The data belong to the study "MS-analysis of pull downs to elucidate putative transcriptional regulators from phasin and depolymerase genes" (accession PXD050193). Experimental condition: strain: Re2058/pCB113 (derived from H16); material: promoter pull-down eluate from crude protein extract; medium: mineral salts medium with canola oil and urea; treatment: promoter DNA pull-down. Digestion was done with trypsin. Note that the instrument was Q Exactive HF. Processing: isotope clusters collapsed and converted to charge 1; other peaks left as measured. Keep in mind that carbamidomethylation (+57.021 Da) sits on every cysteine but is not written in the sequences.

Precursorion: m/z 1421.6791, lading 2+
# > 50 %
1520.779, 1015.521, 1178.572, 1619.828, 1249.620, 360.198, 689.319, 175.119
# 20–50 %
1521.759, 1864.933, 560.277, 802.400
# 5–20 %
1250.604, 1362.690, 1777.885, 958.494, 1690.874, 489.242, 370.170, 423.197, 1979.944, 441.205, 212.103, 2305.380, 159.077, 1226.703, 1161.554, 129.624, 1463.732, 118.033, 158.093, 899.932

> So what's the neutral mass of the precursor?
Neutral mass = 2 × (m/z − 1.00728) = 2841.344 Da.

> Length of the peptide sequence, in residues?
30 residues long.

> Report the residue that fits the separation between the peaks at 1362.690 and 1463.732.
Gap 101.042: threonine (T), residue mass 101.048.

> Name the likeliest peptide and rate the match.
SAAGTASGM[Oxidation]LDSSAVGTLAYGGVIEAEGQR
Match confidence: 99%

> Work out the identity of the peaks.
y1-NH3 (158.093) | b2 (159.077) | y1 (175.119) | b3-H2O (212.103) | y3 (360.198) | b5-H2O (370.170) | b6-H2O (441.205) | y4 (489.242) | y5 (560.277) | y6 (689.319) | y7 (802.400) | y9 (958.494) | y10 (1015.521) | y11-NH3 (1161.554) | y11 (1178.572) | y12 (1249.620) | y13 (1362.690) | y14 (1463.732) | y15 (1520.779) | y16 (1619.828) | y17 (1690.874) | y18 (1777.885) | y19 (1864.933) | y20 (1979.944)